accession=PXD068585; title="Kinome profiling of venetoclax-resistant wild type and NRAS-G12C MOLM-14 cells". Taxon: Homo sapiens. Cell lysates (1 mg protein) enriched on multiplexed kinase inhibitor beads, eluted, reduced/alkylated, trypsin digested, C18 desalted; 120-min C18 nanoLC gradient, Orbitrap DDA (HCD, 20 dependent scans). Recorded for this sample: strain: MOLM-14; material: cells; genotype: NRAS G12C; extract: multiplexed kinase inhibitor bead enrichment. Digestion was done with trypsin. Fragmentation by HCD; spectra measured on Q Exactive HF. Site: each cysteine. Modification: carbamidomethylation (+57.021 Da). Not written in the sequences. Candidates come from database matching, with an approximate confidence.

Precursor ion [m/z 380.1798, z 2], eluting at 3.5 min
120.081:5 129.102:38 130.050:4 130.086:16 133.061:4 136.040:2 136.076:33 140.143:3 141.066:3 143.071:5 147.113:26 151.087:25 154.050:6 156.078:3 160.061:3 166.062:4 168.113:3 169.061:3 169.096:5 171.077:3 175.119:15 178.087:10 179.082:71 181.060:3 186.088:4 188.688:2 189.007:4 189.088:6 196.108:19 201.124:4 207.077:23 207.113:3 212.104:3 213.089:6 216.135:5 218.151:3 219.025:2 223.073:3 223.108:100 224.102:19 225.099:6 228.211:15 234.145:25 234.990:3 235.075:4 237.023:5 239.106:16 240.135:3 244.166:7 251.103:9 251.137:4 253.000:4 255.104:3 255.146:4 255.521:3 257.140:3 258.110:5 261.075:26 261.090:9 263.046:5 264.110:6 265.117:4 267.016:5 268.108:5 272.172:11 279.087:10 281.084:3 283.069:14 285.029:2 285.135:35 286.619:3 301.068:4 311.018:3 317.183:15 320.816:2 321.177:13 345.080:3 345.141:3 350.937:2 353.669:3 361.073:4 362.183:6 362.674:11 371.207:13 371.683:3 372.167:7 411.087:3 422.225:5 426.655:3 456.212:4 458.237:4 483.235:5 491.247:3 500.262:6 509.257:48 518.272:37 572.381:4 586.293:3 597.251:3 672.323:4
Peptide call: SYSTSSK
Chance of being right: 99%
Could also be: none in contention
Modified residues: none
Calculated monoisotopic mass: 758.3446 Da
Explained intensity: 33%
Backbone bonds with an ion: 6 of 6
Measured neutral mass: 758.345 Da
Stretches of unproven order: none
Fragment ions: 129.10: y1-H2O, 130.09: y1-NH3, 136.08: immonium Y, 147.11: y1, 216.14: y2-H2O, 223.11: a2, 234.15: y2, 251.10: b2, 321.18: y3, 422.23: y4, 491.25: y5-H2O, 509.26: y5, 672.32: y6